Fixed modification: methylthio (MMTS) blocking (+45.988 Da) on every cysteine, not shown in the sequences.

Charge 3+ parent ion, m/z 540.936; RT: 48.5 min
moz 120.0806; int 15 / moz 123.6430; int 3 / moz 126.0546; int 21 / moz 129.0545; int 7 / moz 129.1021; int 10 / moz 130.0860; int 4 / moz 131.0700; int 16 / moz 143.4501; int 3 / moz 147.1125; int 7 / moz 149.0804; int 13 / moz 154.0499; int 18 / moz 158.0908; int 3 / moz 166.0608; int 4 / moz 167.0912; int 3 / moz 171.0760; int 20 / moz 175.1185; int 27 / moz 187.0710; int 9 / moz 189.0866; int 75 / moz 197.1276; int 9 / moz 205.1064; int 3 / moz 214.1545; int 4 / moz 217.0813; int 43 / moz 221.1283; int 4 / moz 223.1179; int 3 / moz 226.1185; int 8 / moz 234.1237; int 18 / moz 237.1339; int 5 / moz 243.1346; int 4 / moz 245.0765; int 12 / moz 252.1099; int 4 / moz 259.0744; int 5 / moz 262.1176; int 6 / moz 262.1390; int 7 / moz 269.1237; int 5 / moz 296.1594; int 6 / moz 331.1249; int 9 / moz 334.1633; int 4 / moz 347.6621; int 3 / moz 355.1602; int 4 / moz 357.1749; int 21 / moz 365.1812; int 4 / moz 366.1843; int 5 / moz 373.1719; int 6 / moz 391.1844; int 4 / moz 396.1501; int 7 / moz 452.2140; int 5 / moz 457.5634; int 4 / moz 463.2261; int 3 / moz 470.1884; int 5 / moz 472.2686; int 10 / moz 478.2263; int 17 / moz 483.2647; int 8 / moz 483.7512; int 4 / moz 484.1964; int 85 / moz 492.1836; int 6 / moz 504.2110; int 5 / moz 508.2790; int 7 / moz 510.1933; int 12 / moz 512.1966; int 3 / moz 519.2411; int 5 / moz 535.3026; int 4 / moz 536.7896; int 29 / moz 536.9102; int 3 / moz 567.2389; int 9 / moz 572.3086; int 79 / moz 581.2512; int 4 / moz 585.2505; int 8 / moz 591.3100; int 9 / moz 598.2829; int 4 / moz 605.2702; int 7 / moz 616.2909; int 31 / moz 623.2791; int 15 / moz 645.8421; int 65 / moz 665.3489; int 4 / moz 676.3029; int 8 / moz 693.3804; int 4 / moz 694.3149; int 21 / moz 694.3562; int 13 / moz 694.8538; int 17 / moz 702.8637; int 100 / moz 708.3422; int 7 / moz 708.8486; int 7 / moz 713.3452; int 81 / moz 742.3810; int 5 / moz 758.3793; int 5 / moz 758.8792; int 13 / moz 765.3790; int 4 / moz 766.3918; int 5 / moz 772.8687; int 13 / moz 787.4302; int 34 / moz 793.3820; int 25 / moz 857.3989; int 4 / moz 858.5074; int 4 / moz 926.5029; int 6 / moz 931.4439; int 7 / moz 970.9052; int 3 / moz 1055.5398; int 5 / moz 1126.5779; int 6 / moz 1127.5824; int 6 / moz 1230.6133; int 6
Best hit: SENFAERPVISSER (prob. 99%)
Modified residues: none
Matched intensity: 47%
Bonds covered: 10 of 13
Precursor neutral mass: 1619.786 Da
Assignments: y12++ 702.8637 | y10++ 572.3086 | a2 189.0866 | y11++ 645.8421 | b2 217.0813 | y7 787.4302 | y9++ 536.7896 | y1 175.1185 | NF-CO internal 234.1237 | y4 478.2263 | y12-NH3++ 13C 694.8538 | imm(F) 120.0806 | y12-NH3++ 694.3562 | y13-NH3++ 758.8792 | y8++ 472.2686 | b3 331.1249 | y5 591.3100 | PV internal 197.1276 | NF internal 262.1176 | y5++ 296.1594 | b11 1230.6133 | y8-NH3 926.5029 | y10-NH3 13C 1127.5824 | y10-NH3 1126.5779 | y13-H2O++ 758.3793 | y9-NH3 1055.5398 | y1-NH3 158.0908

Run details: Sampled organism(s): Marchantia polymorpha. Digestion of the proteins employed trypsin. Spectra were recorded on Orbitrap Exploris 480 using HCD fragmentation.